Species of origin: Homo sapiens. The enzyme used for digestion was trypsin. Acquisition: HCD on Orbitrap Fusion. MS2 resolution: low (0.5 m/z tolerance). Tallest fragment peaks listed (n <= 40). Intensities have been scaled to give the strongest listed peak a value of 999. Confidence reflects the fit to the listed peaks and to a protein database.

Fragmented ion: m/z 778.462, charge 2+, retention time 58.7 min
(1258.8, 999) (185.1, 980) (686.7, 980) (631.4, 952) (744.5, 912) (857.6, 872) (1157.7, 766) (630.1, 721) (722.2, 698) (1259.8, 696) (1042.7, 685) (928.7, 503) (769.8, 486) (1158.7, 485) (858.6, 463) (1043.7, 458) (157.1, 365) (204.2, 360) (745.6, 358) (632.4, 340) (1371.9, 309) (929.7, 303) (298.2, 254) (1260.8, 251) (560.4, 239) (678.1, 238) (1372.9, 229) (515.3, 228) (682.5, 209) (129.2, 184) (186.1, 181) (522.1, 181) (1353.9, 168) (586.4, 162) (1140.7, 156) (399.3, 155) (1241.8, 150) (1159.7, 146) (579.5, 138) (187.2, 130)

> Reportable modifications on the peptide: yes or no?
No, nothing to report.

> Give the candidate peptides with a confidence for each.
IALTDNALIARSLGK, 99%

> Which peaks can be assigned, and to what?
204.2 = y(2) +GK, 560.4 = y(5) +RSL, 631.4 = y(6) +A, 744.5 = y(7) +I, 857.6 = y(8) +L, 928.7 = y(9) +A, 1042.7 = y(10) +N, 522.1 = y(10)(2+), 1157.7 = y(11) +D, 579.5 = y(11)(2+), 1258.8 = y(12) +T, 630.1 = y(12)(2+), 1371.9 = y(13) +L, 686.7 = y(13)(2+), 722.2 = y(14)(2+) +A, 185.1 = b(2) +IA, 298.2 = b(3) +L, 399.3 = b(4) +T, 129.2 = y(1)-H2O, 1140.7 = y(11)-NH3, 1241.8 = y(12)-NH3, 1353.9 = y(13)-H2O, 682.5 = b(7)-NH3, 157.1 = a(2), 769.8 = precursor-H2O(2+), 632.4 = y(6) isotope, 745.6 = y(7) isotope, 858.6 = y(8) isotope, 929.7 = y(9) isotope, 1043.7 = y(10) isotope, 1158.7 = y(11) isotope, 1259.8 = y(12) isotope, 1372.9 = y(13) isotope

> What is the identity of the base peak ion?
Peak at m/z 1258.8, assigned y(12): the last 12 residues (TDNALIARSLGK), charge 1+.

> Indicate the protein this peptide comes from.
Large ribosomal subunit protein uL30 (RPL7, P18124), residues 167 to 181.